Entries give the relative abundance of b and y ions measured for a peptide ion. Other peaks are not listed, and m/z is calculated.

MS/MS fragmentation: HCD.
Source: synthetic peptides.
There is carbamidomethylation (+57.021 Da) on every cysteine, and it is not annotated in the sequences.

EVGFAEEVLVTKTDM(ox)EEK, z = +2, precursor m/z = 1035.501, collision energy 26
552.233  222 "y4"
633.288  222 "b6"
762.330  222 "b7"
768.308  333 "y6"
819.401  333 "y14^2"
861.399  555 "b8"
892.935  111 "y15^2"
896.403  444 "y7"
921.445  888 "y16^2"
974.483  444 "b9"
997.451  999 "y8"
1073.551  333 "b10"
1096.519  777 "y9"
1209.603  888 "y10"
1308.672  444 "y11"

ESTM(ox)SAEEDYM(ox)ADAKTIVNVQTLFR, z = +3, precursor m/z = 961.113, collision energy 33
175.119  250 "y1"
217.082  60 "b2"
322.187  150 "y2"
435.271  90 "y3"
536.319  230 "y4"
659.896  90 "y11^2"
664.378  340 "y5"
763.446  190 "y6"
788.446  110 "y14^2"
877.489  639 "y7"
943.496  250 "y16^2"
976.557  769 "y8"
1001.009  130 "y17^2"
1065.530  140 "y18^2"
1089.641  609 "y9"
1130.052  140 "y19^2"
1190.689  999 "y10"
1209.086  170 "y21^2"
1318.784  280 "y11"
1389.821  370 "y12"
1504.848  210 "y13"
1575.885  190 "y14"

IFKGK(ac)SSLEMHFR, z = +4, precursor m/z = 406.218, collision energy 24
175.119  20 "y1"
230.127  30 "y3^2"
295.647  60 "y4^2"
322.187  50 "y2"
360.168  20 "y5^2"
416.710  20 "y6^2"
454.571  230 "y11^3"
459.246  90 "y3"
503.594  999 "y12^3"
503.742  60 "y8^2"
588.795  10 "y9^2"
590.287  80 "y4"
617.306  240 "y10^2"
681.353  30 "y11^2"
719.329  80 "y5"
790.446  20 "b7"
832.413  20 "y6"
1006.477  40 "y8"

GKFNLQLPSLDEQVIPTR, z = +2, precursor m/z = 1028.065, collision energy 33
175.119  60 "y1"
186.124  110 "b2"
276.167  10 "y2"
333.192  70 "b3"
373.219  330 "y3"
447.235  50 "b4"
486.303  80 "y4"
560.319  100 "b5"
585.372  20 "y5"
688.378  70 "b6"
713.430  60 "y6"
801.462  120 "b7"
842.473  220 "y7"
957.500  60 "y8"
1070.584  30 "y9"
1157.616  50 "y10"
1254.669  999 "y11"
1367.753  250 "y12"
1495.812  130 "y13"
1608.896  50 "y14"
1722.938  30 "y15"

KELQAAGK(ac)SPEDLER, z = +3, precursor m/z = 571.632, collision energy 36
175.119  180 "y1"
258.145  80 "b2"
304.162  40 "y2"
371.229  20 "b3"
379.688  380 "y6^2"
417.246  280 "y3"
423.204  10 "y7^2"
478.264  20 "b9^2"
499.287  40 "b4"
532.273  330 "y4"
570.325  110 "b5"
641.362  100 "b6"
661.315  280 "y5"
698.383  80 "b7"
758.368  999 "y6"
845.400  440 "y7"
868.489  80 "b8"
955.521  50 "b9"
1015.505  20 "y8"
1072.527  70 "y9"

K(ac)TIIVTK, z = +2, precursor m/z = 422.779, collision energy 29
147.113  440 "y1"
248.160  999 "y2"
272.160  450 "b2"
347.229  639 "y3"
385.245  390 "b3"
460.313  420 "y4"
498.329  190 "b4"
573.397  749 "y5"
597.397  40 "b5"
674.445  649 "y6"
698.445  10 "b6"

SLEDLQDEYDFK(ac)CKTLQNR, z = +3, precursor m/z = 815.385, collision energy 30
175.119  130 "y1"
201.123  939 "b2"
289.162  130 "y2"
330.166  140 "b3"
417.220  230 "y3"
445.193  350 "b4"
460.243  40 "y7^2"
530.305  310 "y4"
545.295  110 "y8^2"
558.277  120 "b5"
618.830  340 "y9^2"
631.352  350 "y5"
676.343  200 "y10^2"
757.875  400 "y11^2"
759.447  180 "y6"
822.396  400 "y12^2"
879.909  999 "y13^2"
919.478  370 "y7"
943.939  599 "y14^2"
1000.481  400 "y15^2"
1057.994  460 "y16^2"
1089.583  190 "y8"
1122.516  490 "y17^2"
1236.652  230 "y9"
1351.679  150 "y10"
1514.742  80 "y11"

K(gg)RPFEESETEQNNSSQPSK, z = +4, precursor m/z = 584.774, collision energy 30
147.113  380 "y1"
234.145  160 "y2"
331.198  999 "y3"
374.185  60 "y7^2"
386.709  100 "b5^2"
399.246  140 "b2"
451.230  180 "b6^2"
459.256  60 "y4"
494.746  280 "b7^2"
546.288  380 "y5"
559.267  380 "b8^2"
559.757  160 "y10^2"
609.791  280 "b9^2"
610.281  340 "y11^2"
633.320  679 "y6"
674.312  240 "b10^2"
674.802  220 "y12^2"
738.342  180 "b11^2"
747.363  440 "y7"
772.410  160 "b5"
795.363  120 "b12^2"
861.406  380 "y8"
901.453  220 "b6"
939.417  80 "b15^2"
988.485  100 "b7"
989.465  160 "y9"
1117.527  200 "b8"
1118.507  80 "y10"

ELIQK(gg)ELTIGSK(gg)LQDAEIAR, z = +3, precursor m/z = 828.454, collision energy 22
175.119  126 "y1"
243.134  389 "b2"
359.240  116 "y3"
484.277  126 "b4"
559.320  179 "y5"
579.317  116 "y9^2"
622.833  210 "y10^2"
651.344  999 "y11^2"
674.347  389 "y6"
707.886  347 "y12^2"
726.414  158 "b5"
758.410  494 "y13^2"
784.936  305 "b12^2"
802.405  683 "y7"
814.952  242 "y14^2"
841.478  431 "b13^2"
879.473  484 "y15^2"
905.507  252 "b14^2"
915.489  431 "y8"
963.021  137 "b15^2"
968.541  147 "b7"
1000.542  662 "y16^2"
1063.060  200 "b17^2"
1064.572  746 "y17^2"
1069.589  189 "b8"
1121.114  473 "y18^2"
1182.673  263 "b9"
1301.681  168 "y11"
1326.726  105 "b11"